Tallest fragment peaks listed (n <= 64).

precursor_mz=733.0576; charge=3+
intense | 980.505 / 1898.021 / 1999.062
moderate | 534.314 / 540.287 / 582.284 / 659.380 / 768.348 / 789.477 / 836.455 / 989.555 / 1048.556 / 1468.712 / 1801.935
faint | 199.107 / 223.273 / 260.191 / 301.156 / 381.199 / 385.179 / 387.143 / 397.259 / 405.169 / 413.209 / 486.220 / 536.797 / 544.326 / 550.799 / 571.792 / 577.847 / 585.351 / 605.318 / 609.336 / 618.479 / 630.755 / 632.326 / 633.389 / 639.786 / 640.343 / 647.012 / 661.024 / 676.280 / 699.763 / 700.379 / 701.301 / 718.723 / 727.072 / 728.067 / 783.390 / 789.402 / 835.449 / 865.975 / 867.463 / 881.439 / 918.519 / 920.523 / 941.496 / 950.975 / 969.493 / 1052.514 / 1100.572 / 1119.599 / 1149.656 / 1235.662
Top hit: TPTPAGQDLVVEAEGVVHHLK
Conf.: firm, 99%
Theoretical neutral mass: 2196.1539 Da; Cleavages seen: 13 of 20; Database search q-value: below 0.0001; Observed mass: 2196.151 Da
Assigned peaks: [(1898.021, "y18"), (1999.062, "y19"), (980.505, "b10"), (789.477, "y7"), (1048.556, "y20^2+"), (768.348, "b8"), (534.314, "y4"), (989.555, "y9"), (609.336, "y11^2+"), (633.389, "y5"), (199.107, "b2"), (918.519, "y8"), (969.493, "b19^2+"), (881.439, "b9"), (550.799, "y10-H2O^2+"), (397.259, "y3")]

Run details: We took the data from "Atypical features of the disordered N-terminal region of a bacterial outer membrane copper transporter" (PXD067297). Organism: Caulobacter vibrioides NA1000. Conditions of this sample: strain: NA1000; medium: PYE. Peptides were generated by digestion with trypsin. Acquisition was done on timsTOF Pro.